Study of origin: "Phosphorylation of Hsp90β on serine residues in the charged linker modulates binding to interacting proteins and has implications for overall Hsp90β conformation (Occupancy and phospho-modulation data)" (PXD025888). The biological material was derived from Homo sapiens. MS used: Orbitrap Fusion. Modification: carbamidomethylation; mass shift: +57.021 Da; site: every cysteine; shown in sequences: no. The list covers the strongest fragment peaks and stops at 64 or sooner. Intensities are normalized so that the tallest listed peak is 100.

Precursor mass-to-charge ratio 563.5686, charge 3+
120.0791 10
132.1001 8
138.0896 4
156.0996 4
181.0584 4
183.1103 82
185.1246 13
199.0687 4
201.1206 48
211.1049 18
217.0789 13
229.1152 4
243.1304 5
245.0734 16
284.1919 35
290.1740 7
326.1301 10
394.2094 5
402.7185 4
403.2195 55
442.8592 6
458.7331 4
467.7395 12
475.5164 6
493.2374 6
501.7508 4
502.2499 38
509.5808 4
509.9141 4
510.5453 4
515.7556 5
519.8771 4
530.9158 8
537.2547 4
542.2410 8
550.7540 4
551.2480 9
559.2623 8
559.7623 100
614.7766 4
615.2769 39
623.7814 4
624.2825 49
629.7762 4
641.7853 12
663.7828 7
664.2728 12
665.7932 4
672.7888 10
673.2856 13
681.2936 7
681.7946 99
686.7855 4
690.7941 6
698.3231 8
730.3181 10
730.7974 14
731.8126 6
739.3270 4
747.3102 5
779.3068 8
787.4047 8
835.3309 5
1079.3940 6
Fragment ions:
m/z 185.1246: y1 +R[+10.0083]
m/z 284.1919: y2 +V
m/z 290.1740: y4^2+ +R[+10.0083]E
m/z 403.2195: y6^2+ +PE
m/z 467.7395: y7^2+ +E
m/z 229.1152: b2 +EV
m/z 458.7331: y7-H2O^2+
m/z 502.2499: y8-H3PO4^2+
m/z 559.7623: y9-H3PO4^2+
m/z 624.2825: y10-H3PO4^2+
m/z 664.2728: y10-H2O^2+
m/z 681.7946: y11-H3PO4^2+
m/z 211.1049: b2-H2O
m/z 326.1301: b3-H2O
m/z 201.1206: a2
m/z 217.0789: DE-CO internal
m/z 245.0734: DE internal
Peptide: EVDEDS[+79.9663]EPER[+10.0083]EVR[+10.0083] (confidence 99%)
Mass error: -0.1 ppm | Matched intensity: 57% | Cleavages seen: 6 of 12 | Taxon: Homo sapiens